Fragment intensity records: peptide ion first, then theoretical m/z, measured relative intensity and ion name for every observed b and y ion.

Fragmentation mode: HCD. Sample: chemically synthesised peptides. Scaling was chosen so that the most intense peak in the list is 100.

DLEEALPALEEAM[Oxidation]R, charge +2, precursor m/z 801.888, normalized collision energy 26
Mz=229.118 | abundance=6 | ion=b2+
Mz=358.161 | abundance=7 | ion=b3+
Mz=393.191 | abundance=1 | ion=y3+
Mz=466.729 | abundance=3 | ion=y8++
Mz=487.203 | abundance=8 | ion=b4+
Mz=522.234 | abundance=3 | ion=y4+
Mz=523.271 | abundance=2 | ion=y9++
Mz=558.241 | abundance=31 | ion=b5+
Mz=651.277 | abundance=4 | ion=y5+
Mz=671.325 | abundance=16 | ion=b6+
Mz=764.361 | abundance=2 | ion=y6+
Mz=835.398 | abundance=2 | ion=y7+
Mz=932.451 | abundance=100 | ion=y8+
Mz=1045.535 | abundance=12 | ion=y9+
Mz=1116.572 | abundance=7 | ion=y10+
Mz=1245.614 | abundance=3 | ion=y11+

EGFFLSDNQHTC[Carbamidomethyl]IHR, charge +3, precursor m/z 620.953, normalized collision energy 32
Mz=175.119 | abundance=18 | ion=y1+
Mz=187.071 | abundance=13 | ion=b2+
Mz=312.178 | abundance=12 | ion=y2+
Mz=334.140 | abundance=15 | ion=b3+
Mz=412.203 | abundance=6 | ion=y6++
Mz=425.262 | abundance=4 | ion=y3+
Mz=481.208 | abundance=3 | ion=b4+
Mz=533.254 | abundance=17 | ion=y8++
Mz=585.293 | abundance=13 | ion=y4+
Mz=590.767 | abundance=16 | ion=y9++
Mz=634.283 | abundance=100 | ion=y10++
Mz=686.340 | abundance=26 | ion=y5+
Mz=690.826 | abundance=60 | ion=y11++
Mz=764.360 | abundance=31 | ion=y12++
Mz=823.399 | abundance=23 | ion=y6+
Mz=837.894 | abundance=5 | ion=y13++
Mz=866.405 | abundance=3 | ion=y14++
Mz=951.458 | abundance=5 | ion=y7+
Mz=1065.501 | abundance=3 | ion=y8+
Mz=1180.528 | abundance=2 | ion=y9+
Mz=1267.560 | abundance=4 | ion=y10+

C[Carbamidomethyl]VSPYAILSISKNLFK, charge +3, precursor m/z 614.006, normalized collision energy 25
Mz=147.113 | abundance=1 | ion=y1+
Mz=260.106 | abundance=17 | ion=b2+
Mz=347.138 | abundance=7 | ion=b3+
Mz=468.779 | abundance=1 | ion=y8++
Mz=525.321 | abundance=2 | ion=y9++
Mz=617.382 | abundance=2 | ion=y11++
Mz=678.292 | abundance=2 | ion=b6+
Mz=698.914 | abundance=2 | ion=y12++
Mz=736.435 | abundance=4 | ion=y6+
Mz=747.440 | abundance=25 | ion=y13++
Mz=790.956 | abundance=100 | ion=y14++
Mz=840.490 | abundance=4 | ion=y15++
Mz=849.519 | abundance=2 | ion=y7+
Mz=936.551 | abundance=6 | ion=y8+
Mz=1049.635 | abundance=3 | ion=y9+

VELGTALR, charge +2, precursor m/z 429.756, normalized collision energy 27
Mz=175.119 | abundance=4 | ion=y1+
Mz=229.118 | abundance=49 | ion=b2+
Mz=288.203 | abundance=2 | ion=y2+
Mz=315.700 | abundance=1 | ion=y6++
Mz=342.202 | abundance=2 | ion=b3+
Mz=359.240 | abundance=4 | ion=y3+
Mz=460.288 | abundance=6 | ion=y4+
Mz=517.309 | abundance=46 | ion=y5+
Mz=630.393 | abundance=100 | ion=y6+
Mz=759.436 | abundance=23 | ion=y7+

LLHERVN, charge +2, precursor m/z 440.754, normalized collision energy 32
Mz=133.061 | abundance=3 | ion=y1+
Mz=227.175 | abundance=4 | ion=b2+
Mz=325.193 | abundance=4 | ion=b5++
Mz=327.670 | abundance=100 | ion=y5++
Mz=364.234 | abundance=5 | ion=b3+
Mz=384.212 | abundance=18 | ion=y6++
Mz=388.230 | abundance=8 | ion=y3+
Mz=517.273 | abundance=39 | ion=y4+
Mz=649.378 | abundance=1 | ion=b5+
Mz=654.332 | abundance=64 | ion=y5+
Mz=767.416 | abundance=9 | ion=y6+